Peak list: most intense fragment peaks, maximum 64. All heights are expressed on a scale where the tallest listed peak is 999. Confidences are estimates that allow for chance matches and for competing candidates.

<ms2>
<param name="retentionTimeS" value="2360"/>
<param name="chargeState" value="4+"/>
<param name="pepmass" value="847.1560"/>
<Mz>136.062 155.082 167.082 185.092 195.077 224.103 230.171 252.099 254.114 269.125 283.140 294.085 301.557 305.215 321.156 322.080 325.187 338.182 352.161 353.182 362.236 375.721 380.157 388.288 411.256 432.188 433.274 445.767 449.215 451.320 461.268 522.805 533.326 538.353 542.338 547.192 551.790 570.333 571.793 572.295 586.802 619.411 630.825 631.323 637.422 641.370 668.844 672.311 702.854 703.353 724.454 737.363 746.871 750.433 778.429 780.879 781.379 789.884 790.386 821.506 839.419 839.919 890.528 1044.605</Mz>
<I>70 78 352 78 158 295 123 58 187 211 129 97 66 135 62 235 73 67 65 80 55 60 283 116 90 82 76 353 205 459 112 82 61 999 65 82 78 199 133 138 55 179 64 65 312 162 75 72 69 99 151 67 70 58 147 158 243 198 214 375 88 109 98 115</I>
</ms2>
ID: [TMTpro]-GAHAHS[Phospho]GPTSAGSSSVPSPGQPGS[Phospho]PSVSK[TMTpro] at M+2
Posterior probability: 60%
Not ruled out: [TMTpro]-GAHAHSGPT[Phospho]SAGSSSVPSPGQPGS[Phospho]PSVSK[TMTpro] at M+2 (30%); [TMTpro]-GAHAHSGPTS[Phospho]AGSSSVPSPGQPGS[Phospho]PSVSK[TMTpro] at M+2 (5%)
The site of the modification is ambiguous.
Protein: Protein piccolo (Pclo, Q9QYX7); Location: 4575-4603
Interpreted peaks, taking the likeliest candidate: {"y2": 538.353, "y1": 451.320, "y5": 821.506, "y6-98^2+": 445.767, "internal PS-18": 167.082, "y3": 637.422, "internal S[Phospho]GP": 322.080, "b15-98^2+ iso1": 790.386, "b3": 570.333, "b15-98^2+": 789.884, "y3-18": 619.411, "b4": 641.370, "y4": 724.454, "b5": 778.429, "y8^2+ iso1": 572.295, "tag ion": 305.215, "y8^2+": 571.793, "internal PGQ": 283.140, "y8-98": 1044.605, "b16-98^2+ iso1": 839.919, "b13-98^2+ iso1": 703.353, "y6-98": 890.528, "y5^2+": 411.256, "b16-98^2+": 839.419, "y8-98^2+": 522.805, "b9-98^2+": 551.790, "internal GP": 155.082, "internal PS": 185.092, "b2": 433.274, "b13-98^2+": 702.854, "b11-98^2+ iso1": 631.323, "a3": 542.338, "b11-98^2+": 630.825, "a5": 750.433, "b1": 362.236}

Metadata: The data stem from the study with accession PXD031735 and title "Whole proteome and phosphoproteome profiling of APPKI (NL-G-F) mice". Sample species: Mus musculus. The sample: material: brain. Digestion was done with trypsin. The instrument was Q Exactive HF, and the fragmentation method was HCD.